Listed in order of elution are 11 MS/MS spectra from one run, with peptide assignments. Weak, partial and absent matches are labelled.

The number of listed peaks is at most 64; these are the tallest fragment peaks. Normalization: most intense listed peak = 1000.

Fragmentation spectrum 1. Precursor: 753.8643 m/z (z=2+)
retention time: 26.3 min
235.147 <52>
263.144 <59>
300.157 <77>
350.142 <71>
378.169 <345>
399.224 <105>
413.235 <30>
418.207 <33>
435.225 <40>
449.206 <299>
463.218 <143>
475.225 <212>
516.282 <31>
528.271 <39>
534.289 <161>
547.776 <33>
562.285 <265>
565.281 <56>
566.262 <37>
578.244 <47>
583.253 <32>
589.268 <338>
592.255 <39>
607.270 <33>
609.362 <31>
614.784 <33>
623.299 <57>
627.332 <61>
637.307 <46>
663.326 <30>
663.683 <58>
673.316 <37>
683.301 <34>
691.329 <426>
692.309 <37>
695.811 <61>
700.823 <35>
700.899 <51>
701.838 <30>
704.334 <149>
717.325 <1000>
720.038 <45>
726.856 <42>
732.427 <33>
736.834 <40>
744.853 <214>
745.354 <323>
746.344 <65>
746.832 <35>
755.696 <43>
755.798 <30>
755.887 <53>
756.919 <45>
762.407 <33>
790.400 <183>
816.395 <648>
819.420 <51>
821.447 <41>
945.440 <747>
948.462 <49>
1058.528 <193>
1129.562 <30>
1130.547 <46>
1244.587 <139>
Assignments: no ion series assigned
ID: not identified

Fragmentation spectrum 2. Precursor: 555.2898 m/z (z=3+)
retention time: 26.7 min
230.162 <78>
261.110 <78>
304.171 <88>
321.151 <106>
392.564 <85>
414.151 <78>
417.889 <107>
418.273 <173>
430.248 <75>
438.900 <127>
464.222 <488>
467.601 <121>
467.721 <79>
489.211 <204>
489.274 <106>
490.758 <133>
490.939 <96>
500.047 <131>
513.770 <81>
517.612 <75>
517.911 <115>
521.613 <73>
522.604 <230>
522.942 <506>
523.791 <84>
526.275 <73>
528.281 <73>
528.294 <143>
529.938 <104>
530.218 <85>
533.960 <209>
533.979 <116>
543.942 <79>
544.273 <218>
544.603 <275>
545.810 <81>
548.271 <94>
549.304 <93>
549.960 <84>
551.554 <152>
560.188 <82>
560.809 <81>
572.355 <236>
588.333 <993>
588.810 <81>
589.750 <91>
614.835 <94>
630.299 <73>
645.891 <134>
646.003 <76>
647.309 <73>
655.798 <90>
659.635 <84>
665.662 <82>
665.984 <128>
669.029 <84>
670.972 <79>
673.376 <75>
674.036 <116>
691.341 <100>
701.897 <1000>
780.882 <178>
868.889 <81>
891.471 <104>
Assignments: 701.90 (y(13)²⁺), 588.33 (y(10)²⁺), 572.36 (y(5)), 533.96 (parent-CH4SO³⁺), 489.21 (b(5)), 489.27 (y(8)²⁺), 673.38 (y(12)²⁺), 630.30 (b(12)-H2O²⁺)
ID: NM[+15.9949]GGIPTNYKGQVLR
How sure: uncertain

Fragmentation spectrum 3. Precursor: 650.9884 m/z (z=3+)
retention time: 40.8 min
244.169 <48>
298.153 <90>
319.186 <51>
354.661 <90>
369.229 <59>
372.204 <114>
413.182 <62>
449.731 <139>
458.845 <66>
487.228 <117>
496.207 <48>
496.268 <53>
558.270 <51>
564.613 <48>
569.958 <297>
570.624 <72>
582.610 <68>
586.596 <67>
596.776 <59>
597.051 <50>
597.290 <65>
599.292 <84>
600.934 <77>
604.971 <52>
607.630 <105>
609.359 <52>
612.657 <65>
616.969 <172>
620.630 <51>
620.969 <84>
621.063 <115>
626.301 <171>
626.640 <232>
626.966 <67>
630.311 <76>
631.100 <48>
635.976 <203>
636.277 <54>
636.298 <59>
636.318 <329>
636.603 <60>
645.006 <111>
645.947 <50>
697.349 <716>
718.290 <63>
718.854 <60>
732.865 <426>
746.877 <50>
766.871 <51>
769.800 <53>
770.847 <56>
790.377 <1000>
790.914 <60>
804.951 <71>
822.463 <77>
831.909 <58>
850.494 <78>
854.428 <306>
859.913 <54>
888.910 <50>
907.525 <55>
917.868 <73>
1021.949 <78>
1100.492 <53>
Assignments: 790.38 (y(14)²⁺), 697.35 (y(12)²⁺), 732.87 (y(13)²⁺), 854.43 (y(15)²⁺), 569.96 (y(15)³⁺), 449.73 (y(7)²⁺), 487.23 (b(3)), 372.20 (b(2)), 558.27 (b(4))
ID: [+57.0215]-WKDAPSPVDAAFRYDR
How sure: outside chance

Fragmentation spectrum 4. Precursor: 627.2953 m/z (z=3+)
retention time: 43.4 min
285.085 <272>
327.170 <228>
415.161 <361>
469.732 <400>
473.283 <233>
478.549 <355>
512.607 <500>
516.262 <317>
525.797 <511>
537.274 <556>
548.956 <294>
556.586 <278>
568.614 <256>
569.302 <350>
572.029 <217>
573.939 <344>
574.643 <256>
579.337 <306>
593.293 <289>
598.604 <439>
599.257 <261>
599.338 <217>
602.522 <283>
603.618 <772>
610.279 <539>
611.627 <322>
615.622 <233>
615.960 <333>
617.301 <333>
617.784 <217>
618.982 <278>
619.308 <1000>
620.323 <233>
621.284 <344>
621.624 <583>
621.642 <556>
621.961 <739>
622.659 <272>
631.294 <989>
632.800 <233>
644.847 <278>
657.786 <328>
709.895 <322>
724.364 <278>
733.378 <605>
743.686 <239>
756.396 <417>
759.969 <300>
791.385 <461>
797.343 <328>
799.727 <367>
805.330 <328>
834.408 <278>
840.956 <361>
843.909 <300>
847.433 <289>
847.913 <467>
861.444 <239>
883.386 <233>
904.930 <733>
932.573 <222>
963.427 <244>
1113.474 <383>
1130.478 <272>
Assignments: no ion series assigned
ID: unassigned

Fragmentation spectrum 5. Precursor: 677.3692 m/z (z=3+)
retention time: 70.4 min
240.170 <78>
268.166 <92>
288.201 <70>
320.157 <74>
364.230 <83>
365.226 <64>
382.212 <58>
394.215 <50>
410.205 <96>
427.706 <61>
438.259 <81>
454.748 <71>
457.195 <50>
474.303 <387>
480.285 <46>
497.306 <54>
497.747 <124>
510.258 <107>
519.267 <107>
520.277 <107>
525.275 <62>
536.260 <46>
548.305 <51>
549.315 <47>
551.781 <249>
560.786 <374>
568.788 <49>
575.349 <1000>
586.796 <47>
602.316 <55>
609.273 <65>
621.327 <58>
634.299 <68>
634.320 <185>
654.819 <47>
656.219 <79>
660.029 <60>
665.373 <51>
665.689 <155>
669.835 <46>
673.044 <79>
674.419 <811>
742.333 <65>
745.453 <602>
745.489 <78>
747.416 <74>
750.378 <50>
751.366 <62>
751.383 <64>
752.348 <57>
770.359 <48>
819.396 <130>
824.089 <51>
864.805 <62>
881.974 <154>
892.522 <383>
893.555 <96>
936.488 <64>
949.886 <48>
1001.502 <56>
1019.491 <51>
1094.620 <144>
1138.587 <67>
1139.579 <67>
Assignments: 575.35 (y(5)), 674.42 (y(6)), 745.45 (y(7)), 474.30 (y(4)), 892.52 (y(8)), 881.97 (y(17)²⁺), 1094.62 (y(10)), 819.40 (b(9)-H2O), 268.17 (b(3)), 364.23 (y(7)-H2O²⁺), 438.26 (y(8)-NH3²⁺), 240.17 (a(3)), 288.20 (y(2)), 1138.59 (b(12)), 936.49 (b(10)), 750.38 (b(8))
ID: GPLPEAGQSVTTFAVTSVLR
How sure: probable
Calculated monoisotopic mass: 2029.0844 Da
Mass error: +0.7 ppm
Matched intensity: 52%
Residues whose order the peaks leave open: G1-L3, P4-Q8, S9-V10, S17-V18, L19-R20

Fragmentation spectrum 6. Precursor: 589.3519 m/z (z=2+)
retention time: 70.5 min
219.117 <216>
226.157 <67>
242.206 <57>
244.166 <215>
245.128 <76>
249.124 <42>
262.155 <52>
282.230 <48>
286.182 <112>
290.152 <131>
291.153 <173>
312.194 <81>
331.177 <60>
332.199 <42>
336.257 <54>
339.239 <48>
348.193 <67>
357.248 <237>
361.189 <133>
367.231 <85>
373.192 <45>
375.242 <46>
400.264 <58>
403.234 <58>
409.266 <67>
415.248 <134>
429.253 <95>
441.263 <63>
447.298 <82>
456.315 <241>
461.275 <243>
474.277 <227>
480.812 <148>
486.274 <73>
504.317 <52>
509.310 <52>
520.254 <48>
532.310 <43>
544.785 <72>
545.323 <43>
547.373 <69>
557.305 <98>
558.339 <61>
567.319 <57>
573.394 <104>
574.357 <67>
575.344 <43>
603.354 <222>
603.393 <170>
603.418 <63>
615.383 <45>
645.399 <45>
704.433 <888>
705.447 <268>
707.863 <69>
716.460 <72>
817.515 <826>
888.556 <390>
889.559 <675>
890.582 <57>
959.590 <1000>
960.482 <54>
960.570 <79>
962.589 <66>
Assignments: 704.43 (y(6)), 817.52 (y(7)), 474.28 (b(4)), 603.39 (y(5)), 361.19 (b(3)), 557.31 (b(5)-H2O), 409.27 (y(7)²⁺), 400.26 (y(7)-H2O²⁺)
ID: NVFITILTTR
How sure: outside chance

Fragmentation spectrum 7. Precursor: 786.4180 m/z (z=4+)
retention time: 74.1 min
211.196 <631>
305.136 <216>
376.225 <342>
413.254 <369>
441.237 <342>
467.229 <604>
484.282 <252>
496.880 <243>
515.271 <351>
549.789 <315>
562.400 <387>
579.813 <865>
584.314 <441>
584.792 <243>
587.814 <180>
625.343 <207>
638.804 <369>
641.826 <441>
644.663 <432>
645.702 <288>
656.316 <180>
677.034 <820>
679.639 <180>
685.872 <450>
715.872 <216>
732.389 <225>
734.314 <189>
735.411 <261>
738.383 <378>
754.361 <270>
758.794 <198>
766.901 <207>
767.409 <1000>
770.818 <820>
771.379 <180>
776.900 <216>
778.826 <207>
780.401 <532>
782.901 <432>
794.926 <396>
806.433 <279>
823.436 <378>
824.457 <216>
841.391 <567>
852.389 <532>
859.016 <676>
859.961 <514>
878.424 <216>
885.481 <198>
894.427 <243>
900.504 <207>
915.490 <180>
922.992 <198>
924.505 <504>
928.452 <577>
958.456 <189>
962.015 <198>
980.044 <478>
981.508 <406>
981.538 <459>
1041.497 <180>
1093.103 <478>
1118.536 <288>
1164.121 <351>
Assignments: no ion series assigned
ID: no reliable match

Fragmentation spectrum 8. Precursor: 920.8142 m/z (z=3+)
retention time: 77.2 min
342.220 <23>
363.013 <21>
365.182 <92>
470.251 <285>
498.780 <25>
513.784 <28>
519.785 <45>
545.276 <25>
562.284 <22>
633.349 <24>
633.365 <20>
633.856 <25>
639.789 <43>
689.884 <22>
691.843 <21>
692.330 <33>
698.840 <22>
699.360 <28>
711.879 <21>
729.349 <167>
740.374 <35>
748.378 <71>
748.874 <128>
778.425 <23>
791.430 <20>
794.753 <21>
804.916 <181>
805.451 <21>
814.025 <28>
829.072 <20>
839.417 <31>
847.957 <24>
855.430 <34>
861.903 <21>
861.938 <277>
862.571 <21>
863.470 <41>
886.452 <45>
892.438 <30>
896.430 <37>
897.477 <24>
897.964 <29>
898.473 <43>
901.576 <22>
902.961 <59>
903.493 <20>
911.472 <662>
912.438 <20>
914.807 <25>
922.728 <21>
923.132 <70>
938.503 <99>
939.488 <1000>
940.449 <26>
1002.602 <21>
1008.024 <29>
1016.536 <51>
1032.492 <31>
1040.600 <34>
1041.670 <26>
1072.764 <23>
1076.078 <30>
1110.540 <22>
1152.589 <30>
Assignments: 939.49 (y(8)), 911.47 (b(16)²⁺), 470.25 (y(8)²⁺), 861.94 (b(15)²⁺), 804.92 (b(14)²⁺), 729.35 (y(6)), 748.87 (b(13)²⁺+i), 365.18 (y(6)²⁺), 748.38 (b(13)²⁺), 902.96 (b(16)-NH3²⁺), 1016.54 (b(18)²⁺), 519.79 (y(9)²⁺), 1152.59 (y(10)), 1008.02 (b(18)-NH3²⁺), 914.81 (parent-H2O³⁺), 633.86 (y(11)²⁺+i), 633.35 (y(11)²⁺), 562.28 (b(5)), 689.88 (y(12)²⁺), 691.84 (b(12)²⁺)
ID: VDFSLSSDRDFILLNVPIPQEQ[+0.9840]AR
How sure: uncertain
Close rivals: VDFSLSSDRDFILLNVPIPQ[+0.9840]EQAR (uncertain)
From protein: Complement component 4A (C4A, A0AAA9S3H4)
Residues: 72-95

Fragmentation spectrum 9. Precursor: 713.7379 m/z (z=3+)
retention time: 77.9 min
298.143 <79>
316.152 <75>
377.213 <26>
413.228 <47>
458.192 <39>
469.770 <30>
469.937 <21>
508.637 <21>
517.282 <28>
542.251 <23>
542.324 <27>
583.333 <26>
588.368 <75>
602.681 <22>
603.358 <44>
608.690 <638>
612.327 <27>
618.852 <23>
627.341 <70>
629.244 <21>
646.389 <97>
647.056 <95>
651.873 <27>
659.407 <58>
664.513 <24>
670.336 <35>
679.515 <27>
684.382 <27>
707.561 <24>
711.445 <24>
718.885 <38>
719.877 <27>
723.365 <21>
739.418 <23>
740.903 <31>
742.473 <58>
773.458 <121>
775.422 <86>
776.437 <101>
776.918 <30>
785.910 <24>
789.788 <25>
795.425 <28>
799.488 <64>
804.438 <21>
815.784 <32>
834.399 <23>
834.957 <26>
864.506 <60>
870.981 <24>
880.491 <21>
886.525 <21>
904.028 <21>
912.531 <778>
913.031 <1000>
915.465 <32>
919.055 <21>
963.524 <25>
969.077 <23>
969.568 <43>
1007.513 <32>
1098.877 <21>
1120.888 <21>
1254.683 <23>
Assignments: 913.03 (y(17)²⁺+i), 912.53 (y(17)²⁺), 608.69 (y(17)³⁺), 773.46 (y(8)), 776.44 (b(14)²⁺), 646.39 (y(18)³⁺), 298.14 (b(3)-H2O), 316.15 (b(3)), 588.37 (y(6)), 627.34 (b(11)²⁺), 799.49 (y(15)²⁺), 659.41 (y(7)), 740.90 (b(13)²⁺), 542.25 (b(5)), 969.08 (y(18)²⁺), 886.53 (y(9)), 904.03 (y(17)-NH3²⁺)
ID: DSLPEDTRLILLNAVALSAK
How sure: probable
Calculated monoisotopic mass: 2138.1947 Da
Mass error: -1.3 ppm
Matched intensity: 69%
Residues whose order the peaks leave open: D1-S2, P4-E5, D6-L11, V15-K20

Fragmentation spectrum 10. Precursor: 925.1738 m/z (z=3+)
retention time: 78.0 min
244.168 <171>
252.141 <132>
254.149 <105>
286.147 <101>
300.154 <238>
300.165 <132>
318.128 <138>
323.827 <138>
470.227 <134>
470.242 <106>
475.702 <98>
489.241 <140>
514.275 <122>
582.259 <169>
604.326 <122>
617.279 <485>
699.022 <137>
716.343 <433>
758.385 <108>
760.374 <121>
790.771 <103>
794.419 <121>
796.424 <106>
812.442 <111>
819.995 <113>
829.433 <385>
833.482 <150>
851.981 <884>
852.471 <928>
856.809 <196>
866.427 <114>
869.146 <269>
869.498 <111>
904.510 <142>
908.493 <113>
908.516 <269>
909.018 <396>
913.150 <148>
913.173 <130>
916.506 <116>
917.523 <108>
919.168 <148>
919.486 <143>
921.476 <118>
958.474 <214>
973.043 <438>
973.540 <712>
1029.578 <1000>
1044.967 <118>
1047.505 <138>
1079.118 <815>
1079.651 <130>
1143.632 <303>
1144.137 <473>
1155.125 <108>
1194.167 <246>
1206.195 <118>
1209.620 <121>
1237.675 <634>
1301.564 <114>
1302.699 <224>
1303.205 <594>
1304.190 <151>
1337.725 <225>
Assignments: 1029.58 (y(18)²⁺), 851.98 (y(15)²⁺), 1079.12 (y(19)²⁺), 973.54 (y(17)²⁺+i), 1237.68 (y(22)²⁺), 617.28 (b(6)), 1144.14 (y(20)²⁺+i), 973.04 (y(17)²⁺), 716.34 (b(7)), 909.02 (y(16)²⁺+i), 829.43 (b(8)), 1143.63 (y(20)²⁺), 908.52 (y(16)²⁺), 1194.17 (y(21)²⁺), 300.15 (b(3)), 1337.73 (y(24)²⁺), 958.47 (b(9)), 244.17 (y(2)), 919.17 (parent-H2O³⁺), 919.49 (parent-NH3³⁺), 318.13 (int EST), 470.23 (b(5)-H2O)
ID: VAESTQ[+0.9840]VLELPFKGDDITM[+15.9949]VLILPK
How sure: probable
Calculated monoisotopic mass: 2772.4871 Da
Mass error: +4.5 ppm
Matched intensity: 57%
From protein: Antithrombin-III (SERPINC1, P41361)
Residues: 296-320
Residues whose order the peaks leave open: A2-E3, P11-L23, P24-K25

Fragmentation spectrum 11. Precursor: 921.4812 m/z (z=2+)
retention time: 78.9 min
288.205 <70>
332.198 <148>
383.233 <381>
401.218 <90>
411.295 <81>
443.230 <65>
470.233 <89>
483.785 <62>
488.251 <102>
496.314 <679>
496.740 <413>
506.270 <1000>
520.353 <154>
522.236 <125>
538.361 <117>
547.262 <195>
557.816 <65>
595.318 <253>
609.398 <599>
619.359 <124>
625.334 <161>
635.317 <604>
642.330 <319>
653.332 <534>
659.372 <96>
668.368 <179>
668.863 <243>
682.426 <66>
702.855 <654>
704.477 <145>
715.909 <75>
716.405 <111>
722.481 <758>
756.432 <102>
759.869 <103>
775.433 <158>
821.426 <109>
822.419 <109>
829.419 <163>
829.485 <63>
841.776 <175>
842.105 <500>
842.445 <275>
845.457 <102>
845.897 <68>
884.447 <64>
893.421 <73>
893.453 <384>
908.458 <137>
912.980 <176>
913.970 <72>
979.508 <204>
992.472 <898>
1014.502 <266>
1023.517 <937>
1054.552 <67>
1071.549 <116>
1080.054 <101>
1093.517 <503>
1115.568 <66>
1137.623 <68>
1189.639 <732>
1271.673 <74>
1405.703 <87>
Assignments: 506.27 (b(5)), 1189.64 (y(10)), 635.32 (b(6)-H2O), 653.33 (b(6)), 595.32 (y(10)²⁺), 668.86 (y(11)²⁺), 979.51 (y(8)), 912.98 (parent-NH3²⁺), 829.42 (y(14)²⁺), 625.33 (a(6)), 332.20 (b(3)), 908.46 (y(7)), 619.36 (y(5)), 821.43 (y(6)), 488.25 (b(5)-H2O), 845.46 (b(8)-H2O), 401.22 (b(4)-H2O), 1405.70 (y(12)-H2O)
ID: IAFSSFPIASW[+15.9949]LPAYR
How sure: favoured

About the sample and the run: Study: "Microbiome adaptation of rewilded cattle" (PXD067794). The sample was obtained from Bos taurus. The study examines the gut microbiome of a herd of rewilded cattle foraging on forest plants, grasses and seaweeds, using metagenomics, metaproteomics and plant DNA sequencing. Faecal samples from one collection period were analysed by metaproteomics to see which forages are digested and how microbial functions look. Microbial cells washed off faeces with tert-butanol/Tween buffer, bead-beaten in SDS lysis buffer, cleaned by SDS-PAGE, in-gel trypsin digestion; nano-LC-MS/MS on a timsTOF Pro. The sample: material: feces; setting: rewilded free-ranging herd, forest and coastal foraging; extract: microbial cell protein, in-gel tryptic digest. The digesting enzyme was trypsin. Spectra were acquired on timsTOF Pro.